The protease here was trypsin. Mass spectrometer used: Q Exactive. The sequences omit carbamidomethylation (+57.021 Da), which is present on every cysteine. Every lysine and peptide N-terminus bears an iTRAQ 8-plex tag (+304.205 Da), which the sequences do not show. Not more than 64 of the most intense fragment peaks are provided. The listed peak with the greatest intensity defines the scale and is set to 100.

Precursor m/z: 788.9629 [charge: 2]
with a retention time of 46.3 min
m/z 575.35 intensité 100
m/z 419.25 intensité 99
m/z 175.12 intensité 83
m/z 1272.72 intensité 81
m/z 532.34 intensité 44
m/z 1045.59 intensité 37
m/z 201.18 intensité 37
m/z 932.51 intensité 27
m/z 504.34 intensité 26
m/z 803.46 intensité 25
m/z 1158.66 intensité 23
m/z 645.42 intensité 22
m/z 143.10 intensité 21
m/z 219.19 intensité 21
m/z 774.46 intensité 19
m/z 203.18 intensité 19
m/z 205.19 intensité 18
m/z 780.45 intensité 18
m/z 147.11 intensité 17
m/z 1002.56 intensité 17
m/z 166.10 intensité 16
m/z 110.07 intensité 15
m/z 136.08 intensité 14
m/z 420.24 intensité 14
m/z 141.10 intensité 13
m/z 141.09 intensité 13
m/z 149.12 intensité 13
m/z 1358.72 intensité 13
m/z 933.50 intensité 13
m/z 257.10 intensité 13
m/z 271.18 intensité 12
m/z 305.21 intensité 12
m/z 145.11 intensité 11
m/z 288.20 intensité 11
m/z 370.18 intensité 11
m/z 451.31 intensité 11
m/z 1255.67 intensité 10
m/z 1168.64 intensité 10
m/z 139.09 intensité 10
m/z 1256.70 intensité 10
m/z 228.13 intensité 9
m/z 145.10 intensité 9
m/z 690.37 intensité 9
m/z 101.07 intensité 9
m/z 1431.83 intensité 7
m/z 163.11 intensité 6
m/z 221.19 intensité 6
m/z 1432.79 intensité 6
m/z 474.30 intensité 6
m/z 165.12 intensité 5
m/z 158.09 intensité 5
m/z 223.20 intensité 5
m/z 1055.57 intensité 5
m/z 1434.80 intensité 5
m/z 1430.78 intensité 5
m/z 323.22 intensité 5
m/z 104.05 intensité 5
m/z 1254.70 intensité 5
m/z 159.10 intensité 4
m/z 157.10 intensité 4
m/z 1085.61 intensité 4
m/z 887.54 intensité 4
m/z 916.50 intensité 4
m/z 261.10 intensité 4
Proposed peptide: NIIELDTSVIR 99%
Mods: only the fixed ones | Formula: C62[13C]7H121N18[15N]O22 | Mass error: -1.7 ppm | Intensity explained: 59% | Observed mass: 1575.911 Da | Stretches of unproven order: S8-V9
Assignments:
158.09: y1-NH3
175.12: y1
271.18: y2-NH3
288.20: y2
419.25: b1
474.30: y4
504.34: a2
532.34: b2
575.35: y5
645.42: b3
690.37: y6
774.46: b4
780.45: p-NH3++
803.46: y7
887.54: b5
932.51: y8
1002.56: b6
1045.59: y9
1085.61: b7-H2O
1158.66: y10
1272.72: b9-NH3